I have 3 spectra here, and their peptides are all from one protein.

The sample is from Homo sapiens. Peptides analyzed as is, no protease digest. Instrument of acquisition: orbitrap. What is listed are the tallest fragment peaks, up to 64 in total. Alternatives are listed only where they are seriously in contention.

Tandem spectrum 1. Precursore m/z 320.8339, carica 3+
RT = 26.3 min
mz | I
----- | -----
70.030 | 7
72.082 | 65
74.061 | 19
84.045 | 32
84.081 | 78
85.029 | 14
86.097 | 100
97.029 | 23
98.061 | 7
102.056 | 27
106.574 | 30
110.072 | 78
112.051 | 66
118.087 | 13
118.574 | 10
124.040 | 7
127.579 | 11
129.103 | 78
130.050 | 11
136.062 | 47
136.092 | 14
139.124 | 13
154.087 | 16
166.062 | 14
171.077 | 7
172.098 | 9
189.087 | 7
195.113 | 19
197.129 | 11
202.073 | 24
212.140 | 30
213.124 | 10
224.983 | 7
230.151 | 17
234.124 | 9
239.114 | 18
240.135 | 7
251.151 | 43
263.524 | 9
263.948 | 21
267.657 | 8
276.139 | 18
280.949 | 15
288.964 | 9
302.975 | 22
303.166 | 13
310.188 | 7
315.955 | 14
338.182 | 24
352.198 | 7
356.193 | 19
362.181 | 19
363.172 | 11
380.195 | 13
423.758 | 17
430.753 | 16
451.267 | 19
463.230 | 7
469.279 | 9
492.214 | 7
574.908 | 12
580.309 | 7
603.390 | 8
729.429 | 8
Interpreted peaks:
86.097	Imm-L/I
110.072	Imm-H
84.081	Imm-K-NH3
72.082	Imm-V
84.045	Imm-E-H2O
212.140	b2-CH4SO
102.056	Imm-E
338.182	y3-H2O
362.181	int(EIH-H2O)
74.061	Imm-T
451.267	y4-H2O
356.193	y3
276.139	b2
380.195	int(EIH)
118.087	y1
363.172	b3
469.279	y4
580.309	y5-H2O
492.214	b4
352.198	int(IHT)
Match: KM(+15.99)SEIHTV
Estimated confidence: very high
Not ruled out: n/a

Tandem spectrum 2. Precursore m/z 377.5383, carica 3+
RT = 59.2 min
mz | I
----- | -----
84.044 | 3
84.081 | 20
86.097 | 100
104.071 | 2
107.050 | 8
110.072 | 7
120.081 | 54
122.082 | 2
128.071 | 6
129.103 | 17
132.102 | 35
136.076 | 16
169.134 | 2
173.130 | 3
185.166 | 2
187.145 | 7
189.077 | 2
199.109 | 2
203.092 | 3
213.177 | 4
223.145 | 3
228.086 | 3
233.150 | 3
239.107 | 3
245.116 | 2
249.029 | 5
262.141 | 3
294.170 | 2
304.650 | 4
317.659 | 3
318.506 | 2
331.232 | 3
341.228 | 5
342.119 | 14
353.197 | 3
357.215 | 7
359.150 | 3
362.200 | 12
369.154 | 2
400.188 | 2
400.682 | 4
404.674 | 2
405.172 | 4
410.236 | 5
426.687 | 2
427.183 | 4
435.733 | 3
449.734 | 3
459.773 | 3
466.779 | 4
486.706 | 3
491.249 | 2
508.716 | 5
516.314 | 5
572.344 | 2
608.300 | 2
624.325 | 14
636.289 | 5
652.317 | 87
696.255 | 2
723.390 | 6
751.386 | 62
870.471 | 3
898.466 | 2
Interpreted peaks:
86.097	Imm-L/I
652.317	b5
751.386	b6
120.081	Imm-F
132.102	y1
624.325	a5
110.072	Imm-H
723.390	a6
262.141	b4^2
449.734	b7^2
233.150	y2
84.044	Imm-E-H2O
317.659	b5-H2O^2
898.466	b7
294.170	b2
491.249	b8-H2O^2
Match: HRQTEVFTL
Estimated confidence: very high
Not ruled out: n/a

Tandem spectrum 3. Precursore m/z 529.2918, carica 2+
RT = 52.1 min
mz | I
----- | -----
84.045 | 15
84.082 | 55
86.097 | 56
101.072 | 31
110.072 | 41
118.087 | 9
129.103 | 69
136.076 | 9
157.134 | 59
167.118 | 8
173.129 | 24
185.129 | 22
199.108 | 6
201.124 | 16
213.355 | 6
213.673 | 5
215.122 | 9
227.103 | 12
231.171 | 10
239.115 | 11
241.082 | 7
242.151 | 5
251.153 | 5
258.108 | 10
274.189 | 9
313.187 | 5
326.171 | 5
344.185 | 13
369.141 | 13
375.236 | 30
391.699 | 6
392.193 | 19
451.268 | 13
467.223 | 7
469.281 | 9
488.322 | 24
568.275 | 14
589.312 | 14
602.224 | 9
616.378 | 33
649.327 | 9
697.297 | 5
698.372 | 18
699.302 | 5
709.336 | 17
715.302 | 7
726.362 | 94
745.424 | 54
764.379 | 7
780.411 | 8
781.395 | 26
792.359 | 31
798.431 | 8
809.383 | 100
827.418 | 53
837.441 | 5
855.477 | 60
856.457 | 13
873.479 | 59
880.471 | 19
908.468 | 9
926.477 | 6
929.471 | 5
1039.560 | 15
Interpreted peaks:
809.383	b7-H2O
726.362	b6
86.097	Imm-L/I
84.082	Imm-K-NH3
827.418	b7
110.072	Imm-H
698.372	a6
709.336	b6-NH3
84.045	Imm-E-H2O
589.312	b5
451.268	y4-H2O
231.171	y2
469.281	y4
908.468	b8-H2O
798.431	y7
780.411	y7-H2O
467.223	int(SEIH)
926.477	b8
929.471	y8
Match: KMSEIHTVL
Estimated confidence: very high
Not ruled out: n/a

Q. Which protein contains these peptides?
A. Rho GTPase-activating protein 5 (ARHGAP5, Q13017).